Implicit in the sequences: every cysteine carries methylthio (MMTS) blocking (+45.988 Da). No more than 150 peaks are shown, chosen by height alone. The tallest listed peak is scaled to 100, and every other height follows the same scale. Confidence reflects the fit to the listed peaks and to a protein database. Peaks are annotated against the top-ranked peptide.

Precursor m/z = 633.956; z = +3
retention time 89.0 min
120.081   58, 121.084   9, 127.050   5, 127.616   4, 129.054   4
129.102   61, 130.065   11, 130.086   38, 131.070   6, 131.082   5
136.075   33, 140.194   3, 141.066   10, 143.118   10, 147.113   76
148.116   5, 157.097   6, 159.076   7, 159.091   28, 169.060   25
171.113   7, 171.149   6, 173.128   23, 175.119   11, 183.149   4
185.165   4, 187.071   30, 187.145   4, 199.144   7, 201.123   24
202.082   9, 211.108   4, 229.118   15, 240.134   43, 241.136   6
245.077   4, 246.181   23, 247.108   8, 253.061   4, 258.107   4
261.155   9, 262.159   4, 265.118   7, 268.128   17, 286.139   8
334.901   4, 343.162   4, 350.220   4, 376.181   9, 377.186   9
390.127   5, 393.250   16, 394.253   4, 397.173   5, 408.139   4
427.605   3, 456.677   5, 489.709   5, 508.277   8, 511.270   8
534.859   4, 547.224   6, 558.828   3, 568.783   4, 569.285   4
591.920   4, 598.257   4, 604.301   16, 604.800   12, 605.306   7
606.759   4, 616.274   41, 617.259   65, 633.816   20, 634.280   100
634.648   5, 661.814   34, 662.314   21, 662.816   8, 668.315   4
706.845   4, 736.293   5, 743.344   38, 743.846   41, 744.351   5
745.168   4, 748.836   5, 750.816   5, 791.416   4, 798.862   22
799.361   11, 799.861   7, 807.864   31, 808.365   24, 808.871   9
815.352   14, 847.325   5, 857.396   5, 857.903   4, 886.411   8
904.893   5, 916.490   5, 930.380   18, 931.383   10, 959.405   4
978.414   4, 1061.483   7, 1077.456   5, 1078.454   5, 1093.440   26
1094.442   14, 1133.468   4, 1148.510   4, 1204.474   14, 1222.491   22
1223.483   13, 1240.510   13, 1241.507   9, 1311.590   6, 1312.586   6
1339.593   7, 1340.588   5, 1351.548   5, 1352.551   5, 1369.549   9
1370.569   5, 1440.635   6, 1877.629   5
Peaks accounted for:
| m/z | ion |
|---|---|
| 147.113 | y1 |
| 129.102 | y1-H2O |
| 120.081 | imm F |
| 743.846 | y12²⁺ isotope |
| 130.086 | y1-NH3 |
| 743.344 | y12²⁺ |
| 661.814 | y11²⁺ |
| 136.075 | imm Y |
| 807.864 | y13²⁺ |
| 187.071 | b2 |
| 169.060 | b2-H2O |
| 808.365 | y13²⁺ isotope |
| 246.181 | y2 |
| 798.862 | y13-H2O²⁺ |
| 662.314 | y11²⁺ isotope |
| 268.128 | b3-H2O |
| 393.250 | y3 |
| 604.301 | y10²⁺ |
| 604.800 | y10²⁺ isotope |
| 799.361 | y13-H2O²⁺ isotope |
| 121.084 | imm F isotope |
| 808.871 | y13²⁺ 2nd isotope |
| 511.270 | y8²⁺ |
| 662.816 | y11²⁺ 2nd isotope |
| 508.277 | y4 |
| 286.139 | b3 |
| 799.861 | y13-H2O²⁺ 2nd isotope |
| 159.076 | a2 |
| 605.306 | y10²⁺ 2nd isotope |
| 857.396 | y14²⁺ |
| 148.116 | y1 isotope |
| 397.173 | b4-H2O |
| 390.127 | internal EYD-H2O |
| 744.351 | y12²⁺ 2nd isotope |
| 857.903 | y14²⁺ isotope |
| 408.139 | internal EYD |
| 569.285 | y9²⁺ isotope |
| 568.783 | y9²⁺ |
| 394.253 | y3 isotope |
Suggested sequence: EGVEYDADRDLEDFVK
Chance of being right: 0.99
Modifications: none
Formula: C82H122N20O32
Theoretical neutral mass: 1898.8534 Da
Intensity explained: 45%
Species: Marchantia polymorpha
Neutral mass: 1898.846 Da

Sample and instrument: Sample source (organism): Marchantia polymorpha. Digestion enzyme: trypsin. Instrument: Orbitrap Exploris 480 (fragmentation by HCD).